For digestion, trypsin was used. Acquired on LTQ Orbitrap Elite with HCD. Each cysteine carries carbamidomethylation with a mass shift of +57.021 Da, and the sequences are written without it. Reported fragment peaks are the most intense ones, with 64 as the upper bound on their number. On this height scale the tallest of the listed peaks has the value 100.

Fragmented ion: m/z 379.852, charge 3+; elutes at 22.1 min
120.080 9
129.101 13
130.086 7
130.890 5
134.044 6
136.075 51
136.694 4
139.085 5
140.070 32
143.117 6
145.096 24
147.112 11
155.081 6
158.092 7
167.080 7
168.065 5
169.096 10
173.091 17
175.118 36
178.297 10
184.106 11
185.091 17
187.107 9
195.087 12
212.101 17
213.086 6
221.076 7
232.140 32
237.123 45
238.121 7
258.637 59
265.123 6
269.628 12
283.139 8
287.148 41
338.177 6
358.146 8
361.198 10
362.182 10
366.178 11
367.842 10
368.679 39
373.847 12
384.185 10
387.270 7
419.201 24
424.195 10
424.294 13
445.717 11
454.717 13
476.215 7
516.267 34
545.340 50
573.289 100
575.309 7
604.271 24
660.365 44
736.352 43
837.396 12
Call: QTATYGHFGR
Confidence: 99%
Runners-up: none in contention
PTMs: none | Monoisotopic mass: 1136.5363 Da | Bond coverage: 7 of 9
Marked peaks: 573.289: y5; 258.637: y4²⁺; 136.075: imm. Y; 736.352: y6; 287.148: y5²⁺; 368.679: y6²⁺; 175.118: y1; 516.267: y4; 232.140: y2; 419.201: y7²⁺; 145.096: TA-CO internal; 604.271: b6-H2O; 212.101: b2-H2O; 173.091: TA internal; 454.717: y8²⁺; 195.087: GH internal; 837.396: y7; 373.847: prec-H2O³⁺; 445.717: y8-H2O²⁺; 361.198: y3-H2O; 362.182: y3-NH3; 384.185: b4-H2O; 120.080: imm. F; 283.139: b3-H2O; 158.092: y1-NH3; 213.086: b2-NH3; 155.081: TA-H2O internal